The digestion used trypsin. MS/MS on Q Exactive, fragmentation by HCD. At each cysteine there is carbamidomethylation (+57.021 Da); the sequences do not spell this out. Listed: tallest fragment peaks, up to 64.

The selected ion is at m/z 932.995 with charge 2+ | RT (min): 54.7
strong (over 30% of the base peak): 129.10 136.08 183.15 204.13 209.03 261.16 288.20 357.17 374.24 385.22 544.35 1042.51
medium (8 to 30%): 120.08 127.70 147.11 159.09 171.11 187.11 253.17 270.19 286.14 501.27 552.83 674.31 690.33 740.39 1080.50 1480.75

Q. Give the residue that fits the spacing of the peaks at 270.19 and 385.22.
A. The gap equals 115.03 and corresponds to asparagine (N) with deamidation, which has a residue mass of 115.03.

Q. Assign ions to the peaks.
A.
  147.11 y1 +K
  204.13 y2 +G
  261.16 y3 +G
  374.24 y4 +L
  544.35 y6 +GL
  1480.75 y15
  270.19 b2 +LR
  385.22 b3 +N(+0.98)
  674.31 b6 +SSD
  1080.50 b10
  129.10 y1-H2O
  187.11 y2-NH3
  253.17 b2-NH3
  171.11 int. GL
  136.08 imm. Y

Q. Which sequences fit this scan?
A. LRN(+0.98)SSDYSGVIQGLLGGK (firm)

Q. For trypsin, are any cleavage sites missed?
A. No cut occurred after R2, so the count is 1.